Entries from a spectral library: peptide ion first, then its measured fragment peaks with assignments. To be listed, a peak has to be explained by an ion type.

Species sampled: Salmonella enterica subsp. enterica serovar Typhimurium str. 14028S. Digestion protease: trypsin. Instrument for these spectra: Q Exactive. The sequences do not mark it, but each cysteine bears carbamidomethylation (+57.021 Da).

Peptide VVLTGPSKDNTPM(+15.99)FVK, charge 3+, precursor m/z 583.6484
129.102 : 0.139 <y1-H2O>
130.086 : 0.046 <y1-NH3>
147.113 : 0.118 <y1>
155.081 : 0.041 <int. GP>
171.149 : 0.574 <a2>
181.133 : 0.034 <b2-H2O>
199.145 : 0.406 <b2>
213.160 : 0.092 <int. VL>
215.139 : 0.046 <int. LT>
246.181 : 0.045 <y2>
393.250 : 0.062 <y3>
637.337 : 0.229 <y5>
640.322 : 0.145 <y11(2+)>
659.829 : 0.051 <y12-H2O(2+)>
766.891 : 0.217 <y14-H2O(2+)>
967.453 : 0.158 <y8>
1336.652 : 0.700 <y12>
1373.705 : 0.560 <y13-CH4SO>
1437.710 : 1.000 <y13>
1486.788 : 0.750 <y14-CH4SO>
1550.789 : 0.971 <y14>
Conf.: near certain